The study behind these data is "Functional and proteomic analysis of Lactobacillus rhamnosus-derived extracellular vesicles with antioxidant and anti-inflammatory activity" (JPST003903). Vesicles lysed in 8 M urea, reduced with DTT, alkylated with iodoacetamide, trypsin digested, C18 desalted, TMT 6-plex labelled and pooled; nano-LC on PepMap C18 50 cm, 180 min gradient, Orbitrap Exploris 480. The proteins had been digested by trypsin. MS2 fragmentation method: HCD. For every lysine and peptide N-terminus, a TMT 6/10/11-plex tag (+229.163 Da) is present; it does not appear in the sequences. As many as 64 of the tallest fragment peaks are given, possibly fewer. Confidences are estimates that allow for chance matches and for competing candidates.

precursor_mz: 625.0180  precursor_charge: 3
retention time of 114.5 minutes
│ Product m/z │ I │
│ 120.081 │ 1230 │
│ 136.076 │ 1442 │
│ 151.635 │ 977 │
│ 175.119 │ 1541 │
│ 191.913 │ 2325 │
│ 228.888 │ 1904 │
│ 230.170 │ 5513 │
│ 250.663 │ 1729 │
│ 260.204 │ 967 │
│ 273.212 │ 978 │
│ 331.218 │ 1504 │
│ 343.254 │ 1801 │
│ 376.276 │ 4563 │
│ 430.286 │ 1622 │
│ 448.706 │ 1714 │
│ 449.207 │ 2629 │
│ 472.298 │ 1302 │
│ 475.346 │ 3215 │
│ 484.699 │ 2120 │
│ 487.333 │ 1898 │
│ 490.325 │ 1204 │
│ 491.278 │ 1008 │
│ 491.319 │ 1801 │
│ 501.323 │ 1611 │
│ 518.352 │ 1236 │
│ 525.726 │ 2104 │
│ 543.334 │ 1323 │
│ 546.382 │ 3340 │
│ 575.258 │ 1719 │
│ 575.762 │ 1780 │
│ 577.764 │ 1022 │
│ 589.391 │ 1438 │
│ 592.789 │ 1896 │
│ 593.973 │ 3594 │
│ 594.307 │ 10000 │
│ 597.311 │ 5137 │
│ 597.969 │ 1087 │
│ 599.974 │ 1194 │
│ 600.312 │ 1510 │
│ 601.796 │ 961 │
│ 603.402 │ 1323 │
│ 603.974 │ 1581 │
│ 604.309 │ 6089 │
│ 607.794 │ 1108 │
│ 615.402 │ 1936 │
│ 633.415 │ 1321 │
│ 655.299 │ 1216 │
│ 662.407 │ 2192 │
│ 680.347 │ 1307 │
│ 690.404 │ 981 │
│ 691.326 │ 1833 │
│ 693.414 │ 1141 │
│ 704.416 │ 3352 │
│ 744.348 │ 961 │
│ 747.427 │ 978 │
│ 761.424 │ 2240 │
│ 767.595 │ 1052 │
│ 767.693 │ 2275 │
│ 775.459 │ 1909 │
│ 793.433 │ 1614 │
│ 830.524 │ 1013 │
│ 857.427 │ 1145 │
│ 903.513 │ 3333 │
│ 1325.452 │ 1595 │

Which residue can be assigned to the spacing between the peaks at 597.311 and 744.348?
The distance between the peaks is 147.037, which fits the residue mass of methionine (M) with oxidation, 147.035.

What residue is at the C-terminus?
Residue: arginine (R).

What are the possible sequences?
FIVDAQILM[+15.9949]PSHTR
How sure: strong, 90%

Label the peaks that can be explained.
immonium F at 120.081, y1 at 175.119, cleaved tag at 230.170, b2 at 490.325, b3 at 589.391, y5 at 597.311, y6-CH4SO at 680.347, b4 at 704.416, y6 at 744.348, b5 at 775.459, y7-CH4SO at 793.433, y7 at 857.427, b6 at 903.513

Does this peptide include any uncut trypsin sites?
No, none.